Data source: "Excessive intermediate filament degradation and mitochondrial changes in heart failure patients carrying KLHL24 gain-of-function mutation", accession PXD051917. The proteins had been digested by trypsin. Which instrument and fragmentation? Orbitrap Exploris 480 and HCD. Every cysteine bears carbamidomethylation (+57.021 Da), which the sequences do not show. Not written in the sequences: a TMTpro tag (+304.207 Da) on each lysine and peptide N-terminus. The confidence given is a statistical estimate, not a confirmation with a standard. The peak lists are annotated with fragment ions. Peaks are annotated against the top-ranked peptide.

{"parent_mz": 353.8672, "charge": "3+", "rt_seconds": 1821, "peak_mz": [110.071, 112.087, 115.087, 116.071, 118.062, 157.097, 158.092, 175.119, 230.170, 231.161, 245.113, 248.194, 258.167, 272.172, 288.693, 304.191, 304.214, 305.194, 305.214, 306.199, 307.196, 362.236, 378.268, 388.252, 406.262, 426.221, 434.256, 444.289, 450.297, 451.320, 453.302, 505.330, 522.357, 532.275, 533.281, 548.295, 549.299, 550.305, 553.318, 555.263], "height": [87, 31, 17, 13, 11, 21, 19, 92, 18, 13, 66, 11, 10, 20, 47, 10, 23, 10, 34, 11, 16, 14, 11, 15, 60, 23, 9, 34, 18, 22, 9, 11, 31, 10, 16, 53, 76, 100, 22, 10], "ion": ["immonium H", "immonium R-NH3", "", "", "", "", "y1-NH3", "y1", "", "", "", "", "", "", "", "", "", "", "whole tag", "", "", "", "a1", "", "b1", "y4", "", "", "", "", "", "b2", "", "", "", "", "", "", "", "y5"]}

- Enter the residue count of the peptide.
  Residues: 7.

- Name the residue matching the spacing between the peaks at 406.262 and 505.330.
  Difference 99.068, in line with valine (V) (residue mass 99.068).

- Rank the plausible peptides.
  TVEGGHR
Probability correct: 95%

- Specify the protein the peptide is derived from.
  Prohibitin-2 (PHB2, Q99623), residues 42 to 48.

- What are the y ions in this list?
  y1, y4 and y5.

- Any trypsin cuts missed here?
  No site was missed.

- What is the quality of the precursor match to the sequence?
  Theoretical m/z = 353.8671, thus error = +0.4 ppm.